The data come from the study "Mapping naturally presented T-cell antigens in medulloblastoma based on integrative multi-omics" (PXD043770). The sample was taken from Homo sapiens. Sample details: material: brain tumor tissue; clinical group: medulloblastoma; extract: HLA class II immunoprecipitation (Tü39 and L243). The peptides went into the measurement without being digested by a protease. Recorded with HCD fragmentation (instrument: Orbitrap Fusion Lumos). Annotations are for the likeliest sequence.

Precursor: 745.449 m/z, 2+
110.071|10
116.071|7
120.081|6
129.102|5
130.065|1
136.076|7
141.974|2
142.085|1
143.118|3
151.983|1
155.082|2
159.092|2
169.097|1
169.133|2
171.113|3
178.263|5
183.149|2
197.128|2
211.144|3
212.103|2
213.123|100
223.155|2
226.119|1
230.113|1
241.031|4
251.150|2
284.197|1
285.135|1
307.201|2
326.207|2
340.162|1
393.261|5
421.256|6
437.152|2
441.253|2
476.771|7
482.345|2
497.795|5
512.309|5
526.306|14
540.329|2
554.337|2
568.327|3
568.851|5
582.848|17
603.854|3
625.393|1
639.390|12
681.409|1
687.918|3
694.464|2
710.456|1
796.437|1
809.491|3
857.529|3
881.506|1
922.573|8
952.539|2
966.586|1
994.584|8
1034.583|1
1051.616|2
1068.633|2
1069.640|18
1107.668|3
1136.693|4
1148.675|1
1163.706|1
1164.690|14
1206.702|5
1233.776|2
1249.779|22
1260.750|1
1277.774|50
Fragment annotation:
m/z 110.071: immonium H
m/z 116.071: y1
m/z 120.081: immonium F
m/z 143.118: a2
m/z 171.113: b2
m/z 183.149: int(LP-CO)
m/z 211.144: int(LP)
m/z 213.123: y2
m/z 223.155: int(LH-CO)
m/z 251.150: int(LH)
m/z 284.197: b3
m/z 285.135: int(HF)
m/z 326.207: y3
m/z 393.261: a4
m/z 421.256: b4
m/z 476.771: b8++
m/z 482.345: int(RVLL)
m/z 526.306: b9++
m/z 540.329: a5
m/z 568.327: b5
m/z 582.848: b10++
m/z 603.854: y10++
m/z 639.390: b11++
m/z 681.409: b6
m/z 687.918: b12++
m/z 694.464: y6
m/z 796.437: b7
m/z 809.491: y7
m/z 922.573: y8
m/z 952.539: b8
m/z 1034.583: b9-NH3
m/z 1069.640: y9
m/z 1136.693: a10
m/z 1164.690: b10
m/z 1206.702: y10
m/z 1249.779: a11
m/z 1260.750: b11-NH3
m/z 1277.774: b11
Peptide call: GILHFIDRVLLPP
Probability: 0.99
Also possible: n/a
Modifications: none
Calculated mass: 1488.8817 Da
Cleavages seen: 11 of 12
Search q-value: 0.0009
Source protein: Stabilin-1 (STAB1, Q9NY15)
Residues: 1699-1711
Order not shown by the fragments: G1-I2